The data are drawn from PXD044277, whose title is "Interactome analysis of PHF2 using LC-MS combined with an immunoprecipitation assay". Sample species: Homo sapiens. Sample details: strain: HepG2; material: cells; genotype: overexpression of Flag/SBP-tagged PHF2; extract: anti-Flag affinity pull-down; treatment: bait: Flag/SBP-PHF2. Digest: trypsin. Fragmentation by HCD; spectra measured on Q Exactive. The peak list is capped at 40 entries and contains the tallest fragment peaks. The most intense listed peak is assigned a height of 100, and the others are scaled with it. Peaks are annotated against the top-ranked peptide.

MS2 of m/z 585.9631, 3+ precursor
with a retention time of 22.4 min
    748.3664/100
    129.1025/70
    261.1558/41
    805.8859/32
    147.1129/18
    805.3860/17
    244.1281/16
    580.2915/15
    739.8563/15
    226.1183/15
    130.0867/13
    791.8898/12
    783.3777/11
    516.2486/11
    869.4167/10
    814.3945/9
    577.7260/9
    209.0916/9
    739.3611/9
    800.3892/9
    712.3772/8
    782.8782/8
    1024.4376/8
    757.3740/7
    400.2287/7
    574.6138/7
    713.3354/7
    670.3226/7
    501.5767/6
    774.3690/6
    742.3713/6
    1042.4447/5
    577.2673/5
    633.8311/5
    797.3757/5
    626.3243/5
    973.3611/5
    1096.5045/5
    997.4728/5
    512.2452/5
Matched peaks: 748.3664 (b12^2); 129.1025 (a1); 261.1558 (y2); 805.8859 (b13^2 isotope); 147.1129 (y1); 805.3860 (b13^2); 244.1281 (b2); 580.2915 (precursor-NH3^3); 739.8563 (b12-NH3^2); 226.1183 (b2-H2O); 130.0867 (y1-NH3); 791.8898 (y13-NH3^2); 869.4167 (b7); 739.3611 (b12-H2O^2); 800.3892 (y13^2); 400.2287 (b3); 670.3226 (y11-NH3^2); 633.8311 (b10^2); 626.3243 (b5); 997.4728 (b8)
Top hit: (+57.02)-VSRPENEQLRNDNK
ID confidence: 75%
Also possible: something unlisted, 25%
Neutral mass: 1754.867 Da